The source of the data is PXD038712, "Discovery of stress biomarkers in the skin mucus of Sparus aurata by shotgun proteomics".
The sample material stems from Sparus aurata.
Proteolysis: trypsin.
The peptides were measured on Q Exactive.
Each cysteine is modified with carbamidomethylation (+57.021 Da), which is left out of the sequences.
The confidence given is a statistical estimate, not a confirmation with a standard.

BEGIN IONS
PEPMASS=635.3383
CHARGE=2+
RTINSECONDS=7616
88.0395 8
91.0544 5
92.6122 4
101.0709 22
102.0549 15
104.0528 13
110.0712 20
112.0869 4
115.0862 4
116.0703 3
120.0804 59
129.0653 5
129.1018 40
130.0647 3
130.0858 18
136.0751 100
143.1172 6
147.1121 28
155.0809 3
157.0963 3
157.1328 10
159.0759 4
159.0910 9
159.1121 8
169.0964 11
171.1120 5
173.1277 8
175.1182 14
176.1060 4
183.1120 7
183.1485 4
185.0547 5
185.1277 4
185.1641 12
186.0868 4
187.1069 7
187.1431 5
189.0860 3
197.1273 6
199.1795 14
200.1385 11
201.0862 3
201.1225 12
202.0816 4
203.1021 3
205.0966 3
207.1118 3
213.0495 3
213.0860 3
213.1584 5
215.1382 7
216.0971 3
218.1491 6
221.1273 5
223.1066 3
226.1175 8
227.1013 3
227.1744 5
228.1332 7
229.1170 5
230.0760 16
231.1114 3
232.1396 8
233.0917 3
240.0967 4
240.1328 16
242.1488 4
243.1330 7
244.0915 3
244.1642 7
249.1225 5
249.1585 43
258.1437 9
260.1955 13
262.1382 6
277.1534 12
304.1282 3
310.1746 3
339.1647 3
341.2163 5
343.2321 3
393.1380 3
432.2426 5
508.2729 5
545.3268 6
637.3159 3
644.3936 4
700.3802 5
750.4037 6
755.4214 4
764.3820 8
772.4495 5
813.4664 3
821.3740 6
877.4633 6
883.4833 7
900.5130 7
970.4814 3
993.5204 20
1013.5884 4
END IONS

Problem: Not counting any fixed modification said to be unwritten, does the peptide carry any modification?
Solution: None to report.

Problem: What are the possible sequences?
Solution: YLGSVLEFVDK
Match probability: 0.99

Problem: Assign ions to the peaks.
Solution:
88.0395  immonium D
102.0549  immonium E
120.0804  immonium F
129.1018  y1-H2O
130.0858  y1-NH3
136.0751  immonium Y
147.1121  y1
249.1585  a2
262.1382  y2
277.1534  b2
508.2729  y4
637.3159  y5
750.4037  y6
993.5204  y9
Likely interfering peptide: VSAIQQVLGDLK (2+), giving b2 187.1069, b3 258.1437, y2 260.1955, y4 432.2426, y5 545.3268, y6 644.3936, y7 772.4495, y8 900.5130, y9 1013.5884